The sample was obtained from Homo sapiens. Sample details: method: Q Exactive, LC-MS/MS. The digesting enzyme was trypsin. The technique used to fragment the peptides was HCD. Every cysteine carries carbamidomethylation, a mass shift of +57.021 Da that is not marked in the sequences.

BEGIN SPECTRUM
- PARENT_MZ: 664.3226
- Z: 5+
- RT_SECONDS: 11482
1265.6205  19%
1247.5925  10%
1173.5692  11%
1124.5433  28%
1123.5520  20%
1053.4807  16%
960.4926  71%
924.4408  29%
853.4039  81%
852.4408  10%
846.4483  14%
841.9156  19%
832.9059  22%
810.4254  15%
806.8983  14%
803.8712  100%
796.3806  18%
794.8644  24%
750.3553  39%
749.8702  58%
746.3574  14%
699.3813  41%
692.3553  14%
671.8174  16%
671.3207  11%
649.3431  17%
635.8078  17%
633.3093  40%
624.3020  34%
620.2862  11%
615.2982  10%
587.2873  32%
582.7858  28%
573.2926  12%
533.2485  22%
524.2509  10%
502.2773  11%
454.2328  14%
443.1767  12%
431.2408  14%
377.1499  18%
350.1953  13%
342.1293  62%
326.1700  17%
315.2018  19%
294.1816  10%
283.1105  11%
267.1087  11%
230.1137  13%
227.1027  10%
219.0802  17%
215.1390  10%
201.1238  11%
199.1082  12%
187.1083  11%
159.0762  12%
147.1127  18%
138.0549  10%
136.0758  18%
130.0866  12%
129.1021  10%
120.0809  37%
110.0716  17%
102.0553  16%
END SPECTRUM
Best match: ELVDRHGEEVTPEDVLSAAM[Oxidation]YPDVFAHFK
Confidence: confident
Also possible: none close
Molecular formula: C148H221N37O48S
Theoretical neutral mass: 3316.5710 Da
Precursor mass error: +1.7 ppm
Share of listed intensity explained: 65%
Backbone bonds with an ion: 15 of 28
Taxon: Homo sapiens
Fragment annotation: b14 2+ = 803.87, b15 2+ = 853.40, y8 = 960.49, internal PED = 342.13, b11 2+ = 633.31, y13 2+ = 750.36, imm(F) = 120.08, b11-H2O 2+ = 624.30, b10 2+ = 582.79, b14-H2O 2+ = 794.86, b9 2+ = 533.25, y9 = 1123.55, b11 = 1265.62, y1 = 147.11, internal SAAM[Oxidation] = 377.15, imm(Y) = 136.08, y5 = 649.34, imm(H) = 110.07, internal AM[Oxidation] = 219.08, y11 2+ isotope = 671.82, a1 = 102.06, y3 = 431.24, b13 2+ = 746.36, y14 2+ = 806.90, internal SAA = 230.11, internal SA = 159.08, internal TP = 199.11, internal TPED = 443.18, y1-NH3 = 130.09, internal VT = 201.12, y11 2+ = 671.32, y4 = 502.28, b9-H2O 2+ = 524.25, a2 = 215.14, internal PE = 227.10, y2 = 294.18, y1-H2O = 129.10, b11-H2O = 1247.59